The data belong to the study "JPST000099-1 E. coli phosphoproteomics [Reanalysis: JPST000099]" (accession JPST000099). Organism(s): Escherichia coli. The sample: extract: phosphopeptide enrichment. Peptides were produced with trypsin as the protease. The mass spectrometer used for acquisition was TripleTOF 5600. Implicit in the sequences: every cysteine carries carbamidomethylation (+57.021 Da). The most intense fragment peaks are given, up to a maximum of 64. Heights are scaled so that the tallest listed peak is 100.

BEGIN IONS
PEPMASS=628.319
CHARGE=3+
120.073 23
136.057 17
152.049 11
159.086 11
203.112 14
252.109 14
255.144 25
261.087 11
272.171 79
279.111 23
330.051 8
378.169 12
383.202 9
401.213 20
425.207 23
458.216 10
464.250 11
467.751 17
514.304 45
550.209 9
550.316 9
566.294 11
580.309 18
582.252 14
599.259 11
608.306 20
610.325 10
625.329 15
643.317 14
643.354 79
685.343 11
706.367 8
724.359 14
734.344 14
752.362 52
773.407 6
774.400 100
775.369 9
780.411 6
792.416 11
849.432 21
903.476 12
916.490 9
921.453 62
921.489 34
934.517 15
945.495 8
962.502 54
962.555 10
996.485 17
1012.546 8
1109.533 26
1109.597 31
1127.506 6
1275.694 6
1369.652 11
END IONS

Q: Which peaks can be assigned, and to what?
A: y6 at 774.40, y2 at 272.17, y5 at 643.35, y7 at 921.45, b9 at 962.50, b7 at 752.36, y4 at 514.30, b10 at 1109.53, y2-NH3 at 255.14, b8^2 at 425.21, y3 at 401.21, b5 at 608.31, y5-H2O at 625.33, a7 at 724.36, internal NH at 252.11, b7-H2O at 734.34, y9^2 at 566.29, b12 at 1369.65, y3-H2O at 383.20

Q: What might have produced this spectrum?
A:
1. GIWNHGSPLFMEIEPR - firm

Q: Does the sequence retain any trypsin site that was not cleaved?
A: No.

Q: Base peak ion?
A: mz=774.400; ion=y6; description=the last 6 residues (MEIEPR), charge 1+

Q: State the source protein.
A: Nucleoside-specific channel-forming protein Tsx (tsx, P0A928), residues 90 to 105.